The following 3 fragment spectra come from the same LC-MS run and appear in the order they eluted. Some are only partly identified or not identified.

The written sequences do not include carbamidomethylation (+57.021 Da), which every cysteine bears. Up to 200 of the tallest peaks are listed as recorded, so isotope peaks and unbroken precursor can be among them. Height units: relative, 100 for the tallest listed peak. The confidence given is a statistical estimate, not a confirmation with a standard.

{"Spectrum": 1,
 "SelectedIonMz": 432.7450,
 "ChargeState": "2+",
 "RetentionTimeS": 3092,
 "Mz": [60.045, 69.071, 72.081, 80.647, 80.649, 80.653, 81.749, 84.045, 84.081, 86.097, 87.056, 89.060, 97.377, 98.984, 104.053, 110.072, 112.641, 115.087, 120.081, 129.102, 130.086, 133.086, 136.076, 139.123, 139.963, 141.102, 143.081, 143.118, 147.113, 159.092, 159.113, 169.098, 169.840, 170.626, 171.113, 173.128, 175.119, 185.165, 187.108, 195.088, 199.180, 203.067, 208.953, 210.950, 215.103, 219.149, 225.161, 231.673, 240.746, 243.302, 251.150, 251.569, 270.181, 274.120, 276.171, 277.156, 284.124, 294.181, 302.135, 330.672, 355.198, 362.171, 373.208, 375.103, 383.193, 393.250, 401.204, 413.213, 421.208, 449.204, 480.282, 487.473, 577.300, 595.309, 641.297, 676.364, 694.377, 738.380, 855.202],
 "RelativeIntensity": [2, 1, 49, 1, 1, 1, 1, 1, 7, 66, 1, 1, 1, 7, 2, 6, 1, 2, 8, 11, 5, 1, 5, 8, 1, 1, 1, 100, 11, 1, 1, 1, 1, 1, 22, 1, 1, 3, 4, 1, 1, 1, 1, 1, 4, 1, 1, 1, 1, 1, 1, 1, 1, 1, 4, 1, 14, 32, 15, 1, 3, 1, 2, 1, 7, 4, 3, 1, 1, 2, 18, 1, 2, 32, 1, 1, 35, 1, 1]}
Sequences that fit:
- GLVDSVFK	confident
Modified residues: none
Intensity explained: 86%
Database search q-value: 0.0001
Order taken from the database: G1-L2
What each peak is: a2 = 143.118; immonium L/I = 86.097; immonium V = 72.081; y6 = 694.377; y5 = 595.309; y2 = 294.181; b2 = 171.113; y4 = 480.282; internal VDS = 302.135; internal VDS-H2O = 284.124; y1 = 147.113; y1-H2O = 129.102; immonium F = 120.081; immonium K-NH3 = 84.081; y1-NH3 = 130.086; y2-H2O = 276.171; y3 = 393.250; internal VD = 215.103; internal SV = 187.108; internal VDSV = 401.204; internal DSVF = 449.204; immonium S = 60.045; y5-H2O = 577.300; y6-H2O = 676.364; internal SV-H2O = 169.098; internal DS = 203.067; b3 = 270.181; y2-NH3 = 277.156; internal SV-CO = 159.113

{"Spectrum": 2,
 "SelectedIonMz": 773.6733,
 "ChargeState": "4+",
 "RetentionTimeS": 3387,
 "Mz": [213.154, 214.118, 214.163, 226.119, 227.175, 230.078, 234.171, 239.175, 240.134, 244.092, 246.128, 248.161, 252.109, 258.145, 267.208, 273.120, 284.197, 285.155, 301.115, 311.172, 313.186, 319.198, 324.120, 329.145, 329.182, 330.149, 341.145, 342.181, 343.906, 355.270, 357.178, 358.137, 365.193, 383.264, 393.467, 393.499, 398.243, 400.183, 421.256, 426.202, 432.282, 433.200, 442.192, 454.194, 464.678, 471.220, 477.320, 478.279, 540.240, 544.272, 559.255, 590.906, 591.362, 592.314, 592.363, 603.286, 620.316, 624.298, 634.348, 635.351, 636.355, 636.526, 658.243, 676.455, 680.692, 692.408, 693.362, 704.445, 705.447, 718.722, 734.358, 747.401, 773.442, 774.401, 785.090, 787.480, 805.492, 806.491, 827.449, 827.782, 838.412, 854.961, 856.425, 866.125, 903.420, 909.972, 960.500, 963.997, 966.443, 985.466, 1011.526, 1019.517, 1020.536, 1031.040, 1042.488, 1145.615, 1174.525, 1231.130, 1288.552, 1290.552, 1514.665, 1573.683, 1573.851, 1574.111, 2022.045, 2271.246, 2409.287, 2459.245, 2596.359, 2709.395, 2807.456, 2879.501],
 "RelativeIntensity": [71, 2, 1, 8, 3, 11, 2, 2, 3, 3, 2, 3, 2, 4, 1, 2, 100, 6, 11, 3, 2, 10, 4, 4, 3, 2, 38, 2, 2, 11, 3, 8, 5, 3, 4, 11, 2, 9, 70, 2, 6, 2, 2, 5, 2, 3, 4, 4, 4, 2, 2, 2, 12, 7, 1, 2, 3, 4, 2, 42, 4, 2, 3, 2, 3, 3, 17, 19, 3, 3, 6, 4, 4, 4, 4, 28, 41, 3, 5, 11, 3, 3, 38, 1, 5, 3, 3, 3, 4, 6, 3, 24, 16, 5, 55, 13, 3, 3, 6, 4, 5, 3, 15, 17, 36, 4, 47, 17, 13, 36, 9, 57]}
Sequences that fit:
- VIAVNDAGLSLPSEPSRPIRPATDVDFVR	fairly confident
Modified residues: none
Intensity explained: 44%
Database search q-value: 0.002
Order taken from the database: V1-I2, N5-D6, G8-R20, P21-D24, V25-D26, F27-R29
What each peak is: b3 = 284.197; y3 = 421.256; y27 = 2879.501; y22 = 2409.287; y5 = 635.351; y25 = 2709.395; y18-NH3 = 2022.045; y9 = 1019.517; a4 = 355.270; y23(3+)+i = 827.782; internal NDA = 301.115; internal AVND = 400.183; internal NDAG = 358.137; internal AVN = 285.155; y23(3+) = 827.449; y5+i = 636.355; internal GLS = 258.145; internal VND = 329.145; y27(3+) = 960.500; internal DAG = 244.092; internal AGLS = 329.182; y15-NH3(2+) = 854.961; y18-NH3(2+) = 1011.526; b4 = 383.264; internal GLS-H2O = 240.134; internal DAGL = 357.178; internal VND+i = 330.149
Probable co-eluting peptide: LIIHNITPQDMGEYTCIATK (3+, m/z 773.39): b2 = 227.175; y2 = 248.161; y3 = 319.198; y4 = 432.282; b4 = 477.320; b5 = 591.362; y5 = 592.314; y6 = 693.362; b6 = 704.445; b7 = 805.492; y7 = 856.425; y8 = 985.466; y9 = 1042.488; y11 = 1288.552

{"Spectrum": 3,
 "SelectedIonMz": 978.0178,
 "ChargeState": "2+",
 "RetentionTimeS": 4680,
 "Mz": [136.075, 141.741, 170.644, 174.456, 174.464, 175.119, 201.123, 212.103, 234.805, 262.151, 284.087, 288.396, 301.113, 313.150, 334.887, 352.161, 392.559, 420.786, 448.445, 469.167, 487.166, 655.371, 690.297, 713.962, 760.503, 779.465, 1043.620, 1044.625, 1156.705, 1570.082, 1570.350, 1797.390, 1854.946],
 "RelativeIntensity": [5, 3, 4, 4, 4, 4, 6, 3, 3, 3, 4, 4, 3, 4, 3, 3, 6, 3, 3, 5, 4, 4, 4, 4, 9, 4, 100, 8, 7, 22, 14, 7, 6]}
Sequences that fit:
- EGDQGPNTIPADIVFILR	tentative
What each peak is: y9 = 1043.620; y6 = 760.503; y9+i = 1044.625; y10 = 1156.705; b5-H2O = 469.167; b3-H2O = 284.087; y1 = 175.119; internal PNT = 313.150; internal GDQ = 301.113; internal PN = 212.103

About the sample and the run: Sample from Schistosoma mansoni. Conditions of this sample: material: esophageal fragment; time: adult, 45 days after mouse infection. Peptides were generated by digestion with trypsin.